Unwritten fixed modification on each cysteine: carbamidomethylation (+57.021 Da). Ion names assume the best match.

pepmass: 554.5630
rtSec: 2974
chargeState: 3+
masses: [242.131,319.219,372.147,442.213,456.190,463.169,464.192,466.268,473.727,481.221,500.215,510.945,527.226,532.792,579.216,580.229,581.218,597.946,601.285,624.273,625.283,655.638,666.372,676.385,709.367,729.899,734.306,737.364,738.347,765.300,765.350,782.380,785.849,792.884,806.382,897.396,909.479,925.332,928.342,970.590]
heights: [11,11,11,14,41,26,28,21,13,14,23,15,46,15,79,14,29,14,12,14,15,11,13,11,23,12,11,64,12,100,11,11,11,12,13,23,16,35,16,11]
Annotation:
  464.19 y3
  579.22 y4
  765.30 y5
  925.33 y6
  463.17 y6^2
  527.23 b5
  624.27 b6
  737.36 b7
  897.40 b8
  709.37 a7
  456.19 PGWD internal
Putative peptide: APGWDPLCWDECR
Estimated probability: 0.90
Also possible: none close
Modifications: only the fixed ones | Formula: C72H100N20O22S2 | Calculated mass: 1660.6762 Da | Mass error: -5.5 ppm | Matched intensity: 54% | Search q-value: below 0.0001 | From protein: IgGFc-binding protein (FCGBP, Q9Y6R7) | Species: Homo sapiens | Neutral mass: 1660.667 Da | Stretches of unproven order: A1-D5, E11-R13

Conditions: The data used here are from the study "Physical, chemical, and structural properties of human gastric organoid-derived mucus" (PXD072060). Species in the dataset: Homo sapiens and Sus scrofa domesticus. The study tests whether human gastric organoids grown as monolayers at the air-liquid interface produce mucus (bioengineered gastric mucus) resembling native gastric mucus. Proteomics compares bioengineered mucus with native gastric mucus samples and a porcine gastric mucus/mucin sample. The peptides come from proteins digested with trypsin. The experiment used Bruker Daltonics timsTOF series as its mass spectrometer.